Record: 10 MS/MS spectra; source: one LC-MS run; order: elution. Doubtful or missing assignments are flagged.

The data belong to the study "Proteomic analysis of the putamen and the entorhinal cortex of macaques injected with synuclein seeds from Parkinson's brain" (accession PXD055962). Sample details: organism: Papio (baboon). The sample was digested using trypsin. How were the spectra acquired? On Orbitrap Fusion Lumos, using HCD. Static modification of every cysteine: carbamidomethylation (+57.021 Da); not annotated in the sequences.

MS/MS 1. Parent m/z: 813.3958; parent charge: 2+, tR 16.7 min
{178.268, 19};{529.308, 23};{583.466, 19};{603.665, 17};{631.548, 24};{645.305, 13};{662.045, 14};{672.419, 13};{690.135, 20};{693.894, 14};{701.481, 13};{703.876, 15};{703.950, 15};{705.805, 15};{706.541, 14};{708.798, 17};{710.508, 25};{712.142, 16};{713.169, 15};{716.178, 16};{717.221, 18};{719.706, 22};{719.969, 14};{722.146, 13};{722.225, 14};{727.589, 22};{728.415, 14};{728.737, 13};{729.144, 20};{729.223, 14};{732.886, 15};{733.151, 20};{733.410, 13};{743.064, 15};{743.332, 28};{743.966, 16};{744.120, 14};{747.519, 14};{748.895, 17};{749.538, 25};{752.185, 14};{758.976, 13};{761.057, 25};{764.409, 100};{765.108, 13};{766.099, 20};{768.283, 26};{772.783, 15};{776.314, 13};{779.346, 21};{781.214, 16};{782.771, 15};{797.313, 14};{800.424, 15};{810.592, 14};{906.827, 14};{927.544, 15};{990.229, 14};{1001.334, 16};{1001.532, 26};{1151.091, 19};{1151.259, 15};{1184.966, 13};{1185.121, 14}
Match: no confident match

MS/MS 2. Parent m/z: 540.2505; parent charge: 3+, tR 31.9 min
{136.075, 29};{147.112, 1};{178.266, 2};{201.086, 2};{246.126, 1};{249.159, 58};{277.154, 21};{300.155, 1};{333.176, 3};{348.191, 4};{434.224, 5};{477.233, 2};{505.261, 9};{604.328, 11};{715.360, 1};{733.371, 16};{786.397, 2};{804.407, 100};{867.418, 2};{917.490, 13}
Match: unidentified

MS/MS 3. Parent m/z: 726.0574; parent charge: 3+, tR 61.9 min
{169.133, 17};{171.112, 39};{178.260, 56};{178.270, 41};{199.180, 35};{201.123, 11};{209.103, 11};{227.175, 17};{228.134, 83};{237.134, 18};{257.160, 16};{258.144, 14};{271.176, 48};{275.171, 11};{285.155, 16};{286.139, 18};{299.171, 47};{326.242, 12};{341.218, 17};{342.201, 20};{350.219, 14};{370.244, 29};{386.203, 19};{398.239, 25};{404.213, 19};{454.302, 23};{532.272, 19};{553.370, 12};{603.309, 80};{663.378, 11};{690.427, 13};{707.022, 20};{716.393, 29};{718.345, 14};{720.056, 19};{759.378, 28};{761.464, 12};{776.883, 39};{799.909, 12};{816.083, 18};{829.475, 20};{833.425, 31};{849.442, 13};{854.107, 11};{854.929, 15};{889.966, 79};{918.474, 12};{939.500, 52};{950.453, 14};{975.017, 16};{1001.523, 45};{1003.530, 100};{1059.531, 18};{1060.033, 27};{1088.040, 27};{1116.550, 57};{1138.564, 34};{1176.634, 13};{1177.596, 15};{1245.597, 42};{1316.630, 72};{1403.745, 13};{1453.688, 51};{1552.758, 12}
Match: GLGAVILVHAENGDLIAQEQK with an M+1 precursor
Confidence in the match: probable, 90%
Other contenders: none found
Formula: C95H159N27O31 | Monoisotopic mass: 2174.1695 Da
Fragment matches:
171.112 b2
228.134 b3
257.160 y2-H2O
258.144 y2-NH3
271.176 a4
275.171 y2
286.139 GDL internal
299.171 b4
326.242 VIL internal
341.218 LGAV internal
342.201 DLI internal
350.219 LVH internal
370.244 a5
386.203 y3-H2O
398.239 b5
404.213 y3
532.272 y4
603.309 y5
716.393 y6
718.345 y13-NH3 2+
720.056 precursor-NH3 3+
829.475 y7
1001.523 y9

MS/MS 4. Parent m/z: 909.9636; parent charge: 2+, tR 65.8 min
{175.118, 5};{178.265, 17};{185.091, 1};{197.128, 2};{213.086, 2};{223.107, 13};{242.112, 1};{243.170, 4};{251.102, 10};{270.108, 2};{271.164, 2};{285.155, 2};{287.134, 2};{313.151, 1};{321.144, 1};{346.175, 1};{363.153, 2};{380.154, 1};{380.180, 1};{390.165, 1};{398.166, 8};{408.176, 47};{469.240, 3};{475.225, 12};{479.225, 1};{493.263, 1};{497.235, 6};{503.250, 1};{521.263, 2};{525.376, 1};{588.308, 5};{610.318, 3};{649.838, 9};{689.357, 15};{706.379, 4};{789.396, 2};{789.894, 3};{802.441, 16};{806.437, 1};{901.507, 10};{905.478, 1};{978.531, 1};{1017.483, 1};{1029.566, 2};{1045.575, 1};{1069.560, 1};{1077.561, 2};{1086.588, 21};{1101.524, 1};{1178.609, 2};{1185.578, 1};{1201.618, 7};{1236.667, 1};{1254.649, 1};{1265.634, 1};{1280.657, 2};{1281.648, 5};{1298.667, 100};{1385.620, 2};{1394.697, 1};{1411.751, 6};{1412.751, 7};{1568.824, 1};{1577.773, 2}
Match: no reliable match

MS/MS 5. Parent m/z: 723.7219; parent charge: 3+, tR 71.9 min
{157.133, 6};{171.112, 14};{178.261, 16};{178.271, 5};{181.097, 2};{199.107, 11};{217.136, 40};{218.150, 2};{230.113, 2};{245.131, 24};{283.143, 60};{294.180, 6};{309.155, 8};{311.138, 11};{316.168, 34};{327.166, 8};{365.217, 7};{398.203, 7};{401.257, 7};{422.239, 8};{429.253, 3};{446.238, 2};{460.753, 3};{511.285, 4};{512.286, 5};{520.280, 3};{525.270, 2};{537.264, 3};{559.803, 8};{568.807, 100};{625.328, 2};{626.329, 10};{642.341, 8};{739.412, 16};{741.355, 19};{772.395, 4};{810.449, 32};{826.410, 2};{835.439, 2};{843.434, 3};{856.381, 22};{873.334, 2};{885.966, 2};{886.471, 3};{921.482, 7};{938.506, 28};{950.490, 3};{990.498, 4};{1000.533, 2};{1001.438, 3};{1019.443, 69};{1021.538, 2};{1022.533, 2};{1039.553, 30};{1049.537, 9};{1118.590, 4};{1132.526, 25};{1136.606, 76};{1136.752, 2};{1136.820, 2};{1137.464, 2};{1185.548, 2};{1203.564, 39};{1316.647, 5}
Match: LEEEGEQFVKKIGGIFAFK
Confidence in the match: uncertain, 55%
Other contenders: none found
Fragment matches:
294.180 y2
365.217 y3
512.286 y4
739.412 y7
Apparently also in the isolation window: MLAIYDGFDGFAK, charge 2, m/z 724.35; its peaks: y2 218.150, b2 245.131, b3 316.168, y4 422.239, b4 429.253, y5 537.264, y7 741.355, y8 856.381, y9 1019.443, y10 1132.526, y11 1203.564, y12 1316.647

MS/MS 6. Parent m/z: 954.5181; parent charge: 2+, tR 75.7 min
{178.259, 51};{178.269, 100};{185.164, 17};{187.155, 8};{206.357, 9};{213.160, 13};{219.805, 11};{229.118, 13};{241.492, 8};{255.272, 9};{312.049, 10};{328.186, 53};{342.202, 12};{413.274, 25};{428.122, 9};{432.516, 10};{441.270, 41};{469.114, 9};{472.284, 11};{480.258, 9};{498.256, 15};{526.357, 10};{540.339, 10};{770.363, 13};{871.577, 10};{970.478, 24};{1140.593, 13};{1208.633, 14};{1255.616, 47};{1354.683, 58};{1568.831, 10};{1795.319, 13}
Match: no confident match

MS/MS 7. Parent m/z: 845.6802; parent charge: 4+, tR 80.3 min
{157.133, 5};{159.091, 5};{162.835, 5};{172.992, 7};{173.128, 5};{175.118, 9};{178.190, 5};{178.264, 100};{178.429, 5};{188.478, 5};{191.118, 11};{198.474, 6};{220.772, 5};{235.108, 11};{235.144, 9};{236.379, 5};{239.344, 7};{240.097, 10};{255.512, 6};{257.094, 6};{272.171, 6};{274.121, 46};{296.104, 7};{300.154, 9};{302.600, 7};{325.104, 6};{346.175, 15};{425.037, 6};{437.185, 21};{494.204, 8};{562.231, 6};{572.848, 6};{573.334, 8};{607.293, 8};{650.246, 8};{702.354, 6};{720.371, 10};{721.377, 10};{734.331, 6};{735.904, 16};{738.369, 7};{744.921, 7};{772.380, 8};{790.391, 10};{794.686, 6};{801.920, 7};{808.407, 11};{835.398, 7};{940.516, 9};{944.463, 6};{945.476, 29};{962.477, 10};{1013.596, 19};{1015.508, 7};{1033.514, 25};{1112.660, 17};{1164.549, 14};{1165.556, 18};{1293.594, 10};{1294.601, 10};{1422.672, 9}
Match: unknown

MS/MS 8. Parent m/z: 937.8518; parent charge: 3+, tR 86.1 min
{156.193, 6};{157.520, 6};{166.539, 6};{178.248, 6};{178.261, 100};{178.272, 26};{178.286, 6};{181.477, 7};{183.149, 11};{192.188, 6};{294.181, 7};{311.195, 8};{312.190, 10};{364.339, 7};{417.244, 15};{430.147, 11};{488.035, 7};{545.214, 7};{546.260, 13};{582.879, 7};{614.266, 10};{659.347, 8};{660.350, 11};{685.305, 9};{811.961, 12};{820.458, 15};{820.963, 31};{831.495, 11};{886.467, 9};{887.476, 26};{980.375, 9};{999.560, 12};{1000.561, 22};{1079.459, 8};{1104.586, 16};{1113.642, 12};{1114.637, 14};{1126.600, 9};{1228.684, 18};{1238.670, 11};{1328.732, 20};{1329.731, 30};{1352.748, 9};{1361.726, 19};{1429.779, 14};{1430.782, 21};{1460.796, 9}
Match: VKAEVQNLGGELIVSGLDSATSLIQAAK
Confidence in the match: uncertain, 60%
Other contenders: none found
Fragment matches:
417.244 y4
831.495 y8
1104.586 y11
1238.670 b12
1361.726 y14
1460.796 y15
Apparently also in the isolation window: FSPLTTNLINLLAENGR, charge 2, m/z 937.01; its peaks: y5 546.260, y6 659.347, y8 886.467, y9 999.560

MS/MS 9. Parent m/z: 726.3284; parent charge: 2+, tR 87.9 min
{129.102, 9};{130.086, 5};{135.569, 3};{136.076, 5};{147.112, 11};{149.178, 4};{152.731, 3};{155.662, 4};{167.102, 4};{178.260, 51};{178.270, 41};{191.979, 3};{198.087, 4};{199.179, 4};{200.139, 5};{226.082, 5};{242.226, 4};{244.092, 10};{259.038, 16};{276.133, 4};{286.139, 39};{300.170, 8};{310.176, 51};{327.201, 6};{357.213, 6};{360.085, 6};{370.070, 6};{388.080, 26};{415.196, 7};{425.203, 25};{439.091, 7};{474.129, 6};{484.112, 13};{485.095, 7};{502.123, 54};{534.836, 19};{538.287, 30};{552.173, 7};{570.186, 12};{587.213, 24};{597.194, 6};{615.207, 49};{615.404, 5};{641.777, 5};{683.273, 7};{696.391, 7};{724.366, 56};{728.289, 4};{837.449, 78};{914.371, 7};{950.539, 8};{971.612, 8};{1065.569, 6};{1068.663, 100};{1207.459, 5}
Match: no peptide assigned

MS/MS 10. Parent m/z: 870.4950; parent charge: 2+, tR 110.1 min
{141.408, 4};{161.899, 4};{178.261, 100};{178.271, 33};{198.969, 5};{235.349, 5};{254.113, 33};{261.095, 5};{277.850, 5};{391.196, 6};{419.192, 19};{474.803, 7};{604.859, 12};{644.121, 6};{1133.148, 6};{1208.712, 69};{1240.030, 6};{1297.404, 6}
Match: [Acetyl]-TQFLPPNLLALFAPR
Confidence in the match: uncertain, 60%
Other contenders: none found
Fragment matches:
254.113 b2-H2O
391.196 a3
419.192 b3
604.859 y11 2+
1208.712 y11